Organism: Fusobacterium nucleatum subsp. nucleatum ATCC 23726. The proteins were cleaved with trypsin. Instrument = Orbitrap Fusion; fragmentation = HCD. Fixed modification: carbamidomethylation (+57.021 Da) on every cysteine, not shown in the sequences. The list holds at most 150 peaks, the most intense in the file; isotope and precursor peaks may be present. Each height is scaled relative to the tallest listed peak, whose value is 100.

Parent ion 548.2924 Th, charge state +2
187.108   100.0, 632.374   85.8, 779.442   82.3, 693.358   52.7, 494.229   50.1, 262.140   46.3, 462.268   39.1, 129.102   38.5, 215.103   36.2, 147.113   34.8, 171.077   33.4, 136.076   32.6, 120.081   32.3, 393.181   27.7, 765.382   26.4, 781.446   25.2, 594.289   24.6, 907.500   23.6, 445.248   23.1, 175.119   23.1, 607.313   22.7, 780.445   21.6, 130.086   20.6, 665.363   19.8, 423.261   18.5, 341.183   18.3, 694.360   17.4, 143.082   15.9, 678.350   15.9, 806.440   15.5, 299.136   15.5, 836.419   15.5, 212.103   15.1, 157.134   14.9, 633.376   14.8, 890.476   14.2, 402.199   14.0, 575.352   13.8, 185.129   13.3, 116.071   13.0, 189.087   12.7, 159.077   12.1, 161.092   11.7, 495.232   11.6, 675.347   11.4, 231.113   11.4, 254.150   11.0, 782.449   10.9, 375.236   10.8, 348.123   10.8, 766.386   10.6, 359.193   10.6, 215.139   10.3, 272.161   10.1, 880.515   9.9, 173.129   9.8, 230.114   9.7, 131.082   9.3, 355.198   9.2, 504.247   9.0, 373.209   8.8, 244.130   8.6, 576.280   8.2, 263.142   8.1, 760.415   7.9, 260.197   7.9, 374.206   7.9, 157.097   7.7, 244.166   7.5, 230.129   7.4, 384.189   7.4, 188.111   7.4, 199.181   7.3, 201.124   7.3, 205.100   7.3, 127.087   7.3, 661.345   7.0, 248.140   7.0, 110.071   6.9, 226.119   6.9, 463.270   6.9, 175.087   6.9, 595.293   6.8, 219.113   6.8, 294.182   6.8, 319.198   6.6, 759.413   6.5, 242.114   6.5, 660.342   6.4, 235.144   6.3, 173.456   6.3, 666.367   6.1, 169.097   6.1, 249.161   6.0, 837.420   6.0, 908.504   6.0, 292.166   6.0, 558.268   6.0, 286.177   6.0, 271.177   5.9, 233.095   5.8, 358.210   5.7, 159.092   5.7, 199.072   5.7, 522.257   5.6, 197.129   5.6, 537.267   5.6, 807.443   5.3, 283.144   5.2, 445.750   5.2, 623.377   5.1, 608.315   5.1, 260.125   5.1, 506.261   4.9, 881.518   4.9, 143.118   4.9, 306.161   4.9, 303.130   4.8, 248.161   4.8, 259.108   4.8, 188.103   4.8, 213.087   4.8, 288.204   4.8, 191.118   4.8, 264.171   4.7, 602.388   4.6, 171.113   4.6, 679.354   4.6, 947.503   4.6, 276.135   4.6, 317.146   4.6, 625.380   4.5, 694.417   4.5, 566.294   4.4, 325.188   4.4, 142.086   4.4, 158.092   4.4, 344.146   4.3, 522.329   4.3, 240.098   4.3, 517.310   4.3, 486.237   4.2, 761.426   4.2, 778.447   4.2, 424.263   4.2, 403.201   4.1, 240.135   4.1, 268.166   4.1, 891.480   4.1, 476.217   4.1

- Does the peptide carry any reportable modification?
  No.

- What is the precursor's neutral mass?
  By the relation M = (m/z − 1.00728) × 2, M is 1094.570 Da.

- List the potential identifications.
  STQFGLSSLR [secure]

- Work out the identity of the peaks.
  120.081 is imm. F | 158.092 is y1-NH3 | 161.092 is a2 | 171.077 is b2-H2O | 175.119 is y1 | 189.087 is b2 | 271.177 is y2-NH3 | 288.204 is y2 | 299.136 is b3-H2O | 317.146 is b3 | 358.210 is y3-NH3 | 375.236 is y3 | 462.268 is y4 | 463.270 is y4 M+1 | 575.352 is y5 | 632.374 is y6 | 633.376 is y6 M+1 | 779.442 is y7 | 780.445 is y7 M+1 | 890.476 is y8-NH3 | 891.480 is y8-NH3 M+1 | 907.500 is y8 | 908.504 is y8 M+1
Another precursor seems to contribute: KYTGSGVLASAITMDK/3 at m/z 547.96, with 147.113 is y1 | 262.140 is y2 | 292.166 is b2 | 393.181 is y3 | 494.229 is y4 | 537.267 is b5 | 594.289 is b6 | 607.313 is y5 | 678.350 is y6 | 693.358 is b7 | 765.382 is y7 | 806.440 is b8 | 836.419 is y8